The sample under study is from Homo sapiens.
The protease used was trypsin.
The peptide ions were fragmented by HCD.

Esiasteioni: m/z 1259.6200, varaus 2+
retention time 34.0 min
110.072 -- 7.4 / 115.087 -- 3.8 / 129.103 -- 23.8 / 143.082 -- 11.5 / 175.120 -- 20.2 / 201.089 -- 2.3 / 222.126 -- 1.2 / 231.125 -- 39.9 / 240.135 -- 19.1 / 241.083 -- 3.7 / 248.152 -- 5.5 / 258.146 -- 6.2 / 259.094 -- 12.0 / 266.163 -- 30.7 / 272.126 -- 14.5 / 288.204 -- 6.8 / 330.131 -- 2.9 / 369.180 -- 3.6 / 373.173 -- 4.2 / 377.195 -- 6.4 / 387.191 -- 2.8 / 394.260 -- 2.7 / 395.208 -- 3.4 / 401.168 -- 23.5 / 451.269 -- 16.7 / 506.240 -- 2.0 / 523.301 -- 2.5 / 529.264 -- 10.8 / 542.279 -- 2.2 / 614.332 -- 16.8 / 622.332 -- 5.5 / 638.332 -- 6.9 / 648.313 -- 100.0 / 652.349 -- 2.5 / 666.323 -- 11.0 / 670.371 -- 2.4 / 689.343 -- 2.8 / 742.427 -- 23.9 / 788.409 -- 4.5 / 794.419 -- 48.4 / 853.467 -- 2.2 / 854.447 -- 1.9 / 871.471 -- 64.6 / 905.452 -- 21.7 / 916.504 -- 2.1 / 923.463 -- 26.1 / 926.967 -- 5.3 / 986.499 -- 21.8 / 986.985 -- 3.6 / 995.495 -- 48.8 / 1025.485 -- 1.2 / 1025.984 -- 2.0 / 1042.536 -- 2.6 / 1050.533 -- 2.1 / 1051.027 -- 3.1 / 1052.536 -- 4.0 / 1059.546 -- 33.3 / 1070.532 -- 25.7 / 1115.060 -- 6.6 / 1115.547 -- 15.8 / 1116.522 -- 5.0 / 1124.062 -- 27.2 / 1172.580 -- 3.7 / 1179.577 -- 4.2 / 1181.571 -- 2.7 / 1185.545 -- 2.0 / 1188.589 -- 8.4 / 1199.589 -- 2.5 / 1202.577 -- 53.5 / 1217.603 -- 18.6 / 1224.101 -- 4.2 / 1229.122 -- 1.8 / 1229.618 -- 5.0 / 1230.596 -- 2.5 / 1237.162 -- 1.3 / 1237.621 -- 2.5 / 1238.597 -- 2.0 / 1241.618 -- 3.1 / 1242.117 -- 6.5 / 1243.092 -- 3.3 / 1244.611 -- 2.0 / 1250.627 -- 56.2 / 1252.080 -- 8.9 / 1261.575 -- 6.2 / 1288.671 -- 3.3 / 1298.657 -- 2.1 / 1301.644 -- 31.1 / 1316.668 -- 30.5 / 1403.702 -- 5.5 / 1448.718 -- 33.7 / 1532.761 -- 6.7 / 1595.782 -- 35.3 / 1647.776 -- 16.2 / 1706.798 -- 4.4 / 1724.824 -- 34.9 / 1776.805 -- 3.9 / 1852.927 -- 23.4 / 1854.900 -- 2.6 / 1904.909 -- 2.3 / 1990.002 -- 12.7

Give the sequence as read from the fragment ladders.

The precursor has m/z 1259.6200 and charge 2+, which gives a neutral mass of 2517.225 Da.

y ladder (C-terminus first), start = water + proton (19.018):
y1 175.120: +156.102 = R
y2 288.204: +113.084 = L/I
y3 451.269: +163.065 = Y
y4 614.332: +163.063 = Y
y5 742.427: +128.095 = K
y6 871.471: +129.044 = E
y7 986.499: +115.028 = D
y8 1115.547: +129.048 = E
y9 1202.577: +87.030 = S
y10 1301.644: +99.067 = V
y11 1448.718: +147.074 = F
y12 1595.782: +147.064 = F
y13 1724.824: +129.042 = E
y14 1852.927: +128.103 = K
Beyond the last y ion, up to the whole peptide (MH+): 665.31 = a stretch of undetermined residues

b series, N-terminal residue first, counted from a proton (1.007):
b2 143.082: +142.075 = maybe A + A
b3 272.126: +129.044 = E
b4 401.168: +129.042 = E
b5 529.264: +128.096 = K
b6 666.323: +137.059 = H
b7 794.419: +128.096 = K
b8 923.463: +129.044 = E
b9 1070.532: +147.069 = F
b10 1217.603: +147.071 = F
b11 1316.668: +99.065 = V
b12 1403.702: +87.034 = S
b13 1532.761: +129.059 = E
b14 1647.776: +115.015 = D
b15 1776.805: +129.029 = E
b16 1904.909: +128.104 = K

From these steps alone: (142.075 Da)EEKHKEFFVSEDEKYYLR. Mass does not tell L from I, so L stands for either.

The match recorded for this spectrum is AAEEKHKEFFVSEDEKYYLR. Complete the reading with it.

142.075 = AA (calculated 142.074)
Whole peptide: calculated 2517.218 Da, measured 2517.225.

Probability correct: 99%
Annotated peaks:
110.072: immonium H
115.087: a2
143.082: b2
175.120: y1
201.089: internal-AE
240.135: internal-EK-H2O
241.083: internal-EE-H2O
258.146: internal-EK
259.094: internal-EE
266.163: internal-KH
272.126: b3
288.204: y2
330.131: internal-AEE
369.180: internal-EEK-H2O
373.173: a4
377.195: internal-EKH-H2O
387.191: internal-EEK
394.260: internal-KHK
395.208: internal-EKH
401.168: b4
451.269: y3
523.301: internal-EKHK
529.264: b5
542.279: internal-HKEF
614.332: y4
638.332: a6
648.313: b6-H2O
666.323: b6
742.427: y5
794.419: b7
853.467: y6-H2O
854.447: y6-NH3
871.471: y6
905.452: b8-H2O
923.463: b8
926.967: y14(2+)
986.499: y7
986.985: y15-NH3(2+)
995.495: y15(2+)
1025.485: b17-H2O(2+)
1025.984: b17-NH3(2+)
1042.536: a9
1050.533: y16-H2O(2+)
1051.027: y16-NH3(2+)
1059.546: y16(2+)
1070.532: b9
1115.060: y17-H2O(2+)
1115.547: y8
1124.062: y17(2+)
1179.577: y18-H2O(2+)
1185.545: y9-NH3
1188.589: y18(2+)
1199.589: b10-H2O
1202.577: y9
1217.603: b10
1224.101: y19(2+)
1250.627: parent-H2O(2+)
1288.671: a11
1298.657: b11-H2O
1301.644: y10
1316.668: b11
1403.702: b12
1448.718: y11
1532.761: b13
1595.782: y12
1647.776: b14
1706.798: y13-H2O
1724.824: y13
1776.805: b15
1852.927: y14
1904.909: b16